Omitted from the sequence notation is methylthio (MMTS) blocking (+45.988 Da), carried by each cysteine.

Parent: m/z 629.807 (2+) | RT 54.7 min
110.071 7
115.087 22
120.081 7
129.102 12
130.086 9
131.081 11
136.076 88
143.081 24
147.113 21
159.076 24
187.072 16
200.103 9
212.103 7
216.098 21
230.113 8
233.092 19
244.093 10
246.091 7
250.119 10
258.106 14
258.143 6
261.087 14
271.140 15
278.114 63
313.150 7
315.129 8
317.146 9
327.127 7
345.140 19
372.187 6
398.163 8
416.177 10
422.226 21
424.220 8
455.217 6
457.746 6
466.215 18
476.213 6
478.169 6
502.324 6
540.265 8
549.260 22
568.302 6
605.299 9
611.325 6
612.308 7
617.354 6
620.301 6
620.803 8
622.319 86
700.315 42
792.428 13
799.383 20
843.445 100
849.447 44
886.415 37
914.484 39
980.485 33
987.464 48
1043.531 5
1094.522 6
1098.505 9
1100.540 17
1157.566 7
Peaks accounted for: y_1 +K at 147.11, y_4 +LLE at 502.32, y_5 +D at 617.35, y_7 +PE at 843.45, y_7^2+ at 422.23, y_8 +A at 914.48, y_8^2+ at 457.75, y_9 +E at 1043.53, y_10 +G at 1100.54, y_11 +G at 1157.57, b_2 +TG at 159.08, b_3 +G at 216.10, b_4 +E at 345.14, b_5 +A at 416.18, y_1-H2O at 129.10, y_1-NH3 at 130.09, y_2-H2O at 258.14, b_4-H2O at 327.13, b_5-H2O at 398.16, a_2 at 131.08, a_4 at 317.15, p-H2O^2+ at 620.80, internal GGE at 244.09, internal GEA at 258.11, internal GGEA at 315.13, internal PEDL at 455.22
Proposed peptide: TGGEAPEDLLEK
Probability: 90%
Mods: none | Molecular formula: C53H87N13O22 | Calculated mass: 1257.6089 Da | Intensity explained: 35% | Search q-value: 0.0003 | From protein: Thimet oligopeptidase (Thop1, P24155) | Protein's organism: Rattus norvegicus | Precursor neutral mass: 1257.599 Da | Stretches of unproven order: P6-E7, L9-E11

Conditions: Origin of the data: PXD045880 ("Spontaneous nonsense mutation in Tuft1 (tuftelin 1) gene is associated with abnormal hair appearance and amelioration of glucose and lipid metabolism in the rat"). Species: Rattus norvegicus. The sample: strain: BXH6 recombinant inbred; material: liver; genotype: Tuft1 nonsense mutant. Proteolysis: trypsin. The measurements used Orbitrap Exploris 480 as the mass spectrometer and HCD for fragmentation.